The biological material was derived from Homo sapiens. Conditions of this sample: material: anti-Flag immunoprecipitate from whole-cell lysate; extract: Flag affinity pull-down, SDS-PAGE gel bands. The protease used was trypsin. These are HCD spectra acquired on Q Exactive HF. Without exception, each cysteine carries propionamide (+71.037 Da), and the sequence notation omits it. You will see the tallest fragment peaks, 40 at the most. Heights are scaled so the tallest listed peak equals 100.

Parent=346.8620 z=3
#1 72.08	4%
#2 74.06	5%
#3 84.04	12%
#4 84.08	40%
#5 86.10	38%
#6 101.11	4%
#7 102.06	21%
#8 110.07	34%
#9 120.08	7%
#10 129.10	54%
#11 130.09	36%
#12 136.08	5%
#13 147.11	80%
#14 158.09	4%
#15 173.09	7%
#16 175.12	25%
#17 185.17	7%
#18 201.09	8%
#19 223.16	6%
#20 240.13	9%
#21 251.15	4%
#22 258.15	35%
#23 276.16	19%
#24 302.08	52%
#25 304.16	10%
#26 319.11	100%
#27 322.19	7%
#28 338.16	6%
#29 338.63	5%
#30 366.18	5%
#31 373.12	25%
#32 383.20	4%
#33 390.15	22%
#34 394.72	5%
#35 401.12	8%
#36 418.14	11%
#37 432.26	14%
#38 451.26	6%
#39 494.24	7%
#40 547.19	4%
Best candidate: HIDQLKER (confidence 99%)
Monoisotopic mass: 1037.5618 Da
Cleavages seen: 7 of 7
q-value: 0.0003
Order not fixed by the main ion series: none
Peak assignments:
imm E-H2O 84.04
imm K-NH3 84.08
imm L/I 86.10
imm K 101.11
imm E 102.06
imm H 110.07
y1-NH3 158.09
y1 175.12
a2 223.16
b2 251.15
y2 304.16
b3 366.18
y6^2+ 394.72
y3 432.26
y7^2+ 451.26
b4 494.24